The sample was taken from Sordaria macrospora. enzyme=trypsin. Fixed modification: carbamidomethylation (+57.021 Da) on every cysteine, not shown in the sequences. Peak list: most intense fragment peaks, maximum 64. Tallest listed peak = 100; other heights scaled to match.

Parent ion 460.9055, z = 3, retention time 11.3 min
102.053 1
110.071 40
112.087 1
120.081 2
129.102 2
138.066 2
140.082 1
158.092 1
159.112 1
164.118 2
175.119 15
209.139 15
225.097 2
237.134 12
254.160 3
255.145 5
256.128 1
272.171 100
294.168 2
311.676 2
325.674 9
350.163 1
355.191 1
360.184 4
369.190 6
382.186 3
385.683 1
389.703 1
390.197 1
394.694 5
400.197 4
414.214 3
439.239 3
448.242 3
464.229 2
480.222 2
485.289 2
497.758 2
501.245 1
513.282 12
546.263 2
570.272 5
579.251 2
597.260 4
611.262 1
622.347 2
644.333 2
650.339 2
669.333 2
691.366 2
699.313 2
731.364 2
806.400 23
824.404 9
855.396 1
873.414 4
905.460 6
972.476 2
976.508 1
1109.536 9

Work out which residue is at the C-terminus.
Arginine, written R.

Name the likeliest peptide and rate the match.
HVYLHSSVADPR (very strong, 99%)

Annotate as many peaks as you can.
175.12 = y1; 272.17 = y2; 644.33 = y6; 731.36 = y7; 237.13 = b2; 400.20 = b3; 513.28 = b4; 650.34 = b5; 325.67 = b5++; 369.19 = b6++; 824.40 = b7; 497.76 = b9++; 1109.54 = b10; 158.09 = y1-NH3; 254.16 = y2-H2O; 255.15 = y2-NH3; 382.19 = b3-H2O; 360.18 = b6-H2O++; 806.40 = b7-H2O; 905.46 = b8-H2O; 546.26 = b10-H2O++; 209.14 = a2; 485.29 = a4; 622.35 = a5; 225.10 = internal HS; 414.21 = internal YLH; 501.25 = internal YLHS; 110.07 = immonium H; 112.09 = immonium R-NH3

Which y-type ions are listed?
y1, y2, y6 and y7.

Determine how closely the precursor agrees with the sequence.
From the calculated m/z, 460.9055, an error of +0.1 ppm follows.

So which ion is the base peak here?
The identity of the m/z 272.171 peak is y2: the last 2 residues (PR), charge 1+.